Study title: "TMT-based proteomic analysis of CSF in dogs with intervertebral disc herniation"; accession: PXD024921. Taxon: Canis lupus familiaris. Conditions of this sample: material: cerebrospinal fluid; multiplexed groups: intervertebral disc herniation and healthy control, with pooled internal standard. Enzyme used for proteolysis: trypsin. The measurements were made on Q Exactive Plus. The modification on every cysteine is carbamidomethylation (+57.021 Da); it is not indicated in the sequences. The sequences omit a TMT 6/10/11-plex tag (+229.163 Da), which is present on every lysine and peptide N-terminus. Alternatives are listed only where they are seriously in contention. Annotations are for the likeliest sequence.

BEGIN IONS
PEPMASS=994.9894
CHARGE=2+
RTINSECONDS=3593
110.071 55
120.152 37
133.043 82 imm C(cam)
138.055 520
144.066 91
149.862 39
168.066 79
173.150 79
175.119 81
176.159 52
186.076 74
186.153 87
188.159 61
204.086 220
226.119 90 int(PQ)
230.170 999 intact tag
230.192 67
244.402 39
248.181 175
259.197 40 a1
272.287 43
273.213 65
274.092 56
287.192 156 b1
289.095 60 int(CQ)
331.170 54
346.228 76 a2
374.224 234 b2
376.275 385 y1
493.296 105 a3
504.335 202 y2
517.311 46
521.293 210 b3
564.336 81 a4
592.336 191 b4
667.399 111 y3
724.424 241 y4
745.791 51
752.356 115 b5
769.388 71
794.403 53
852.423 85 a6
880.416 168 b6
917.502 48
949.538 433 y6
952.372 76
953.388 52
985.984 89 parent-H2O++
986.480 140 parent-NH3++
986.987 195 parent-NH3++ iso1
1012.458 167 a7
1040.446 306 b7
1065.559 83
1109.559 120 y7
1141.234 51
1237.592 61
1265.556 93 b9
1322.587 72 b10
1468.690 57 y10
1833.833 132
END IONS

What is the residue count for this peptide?
Its length is 13 residues.

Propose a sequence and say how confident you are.
GSFACQCPQGYQK (prob. 99%)

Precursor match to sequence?
Using the theoretical m/z of 994.9898, one obtains an error of -0.4 ppm.

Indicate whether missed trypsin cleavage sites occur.
Zero.